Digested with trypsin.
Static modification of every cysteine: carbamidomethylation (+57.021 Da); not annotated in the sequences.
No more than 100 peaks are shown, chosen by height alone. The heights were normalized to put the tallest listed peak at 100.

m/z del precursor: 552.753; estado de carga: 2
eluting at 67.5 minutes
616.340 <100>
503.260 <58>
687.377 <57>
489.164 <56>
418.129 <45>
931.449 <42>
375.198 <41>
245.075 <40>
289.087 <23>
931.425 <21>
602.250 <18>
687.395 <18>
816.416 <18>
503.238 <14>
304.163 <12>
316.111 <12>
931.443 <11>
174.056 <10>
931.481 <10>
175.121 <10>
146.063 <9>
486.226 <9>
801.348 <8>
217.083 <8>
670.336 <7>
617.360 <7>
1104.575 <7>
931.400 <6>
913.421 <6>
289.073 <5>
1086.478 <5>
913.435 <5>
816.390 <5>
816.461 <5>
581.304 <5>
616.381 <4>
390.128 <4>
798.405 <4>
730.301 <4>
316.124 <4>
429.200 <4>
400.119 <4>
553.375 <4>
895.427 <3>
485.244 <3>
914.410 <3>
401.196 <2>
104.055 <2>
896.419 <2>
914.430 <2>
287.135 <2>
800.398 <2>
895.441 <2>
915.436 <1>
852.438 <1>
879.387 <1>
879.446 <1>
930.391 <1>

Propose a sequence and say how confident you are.
[Acetyl]-MDEALQAER
Probability: 99%

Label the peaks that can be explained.
m/z 175.121: y(1)
m/z 304.163: y(2)
m/z 375.198: y(3)
m/z 503.260: y(4)
m/z 616.340: y(5)
m/z 687.377: y(6)
m/z 816.416: y(7)
m/z 931.449: y(8)
m/z 174.056: b(1)
m/z 289.087: b(2)
m/z 418.129: b(3)
m/z 489.164: b(4)
m/z 602.250: b(5)
m/z 730.301: b(6)
m/z 801.348: b(7)
m/z 930.391: b(8)
m/z 287.135: y(2)-NH3
m/z 485.244: y(4)-H2O
m/z 486.226: y(4)-NH3
m/z 798.405: y(7)-H2O
m/z 913.435: y(8)-H2O
m/z 914.410: y(8)-NH3
m/z 400.119: b(3)-H2O
m/z 146.063: a(1)
m/z 390.128: a(3)
m/z 217.083: int. DE-CO
m/z 245.075: int. DE
m/z 429.200: int. DEAL
m/z 104.055: immonium M
m/z 914.430: y(8)-H2O 13C
m/z 915.436: y(8)-H2O 13C2

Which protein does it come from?
DNA damage checkpoint protein rad24 (D915_003354, A0A4E0RGQ0), residues 1 to 9.

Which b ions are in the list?
b1, b2, b3, b4, b5, b6, b7 and b8.

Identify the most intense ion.
The peak at m/z 616.340 belongs to y(5), i.e. the last 5 residues (LQAER), charge 1+.

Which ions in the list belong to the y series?
y1, y2, y3, y4, y5, y6, y7 and y8.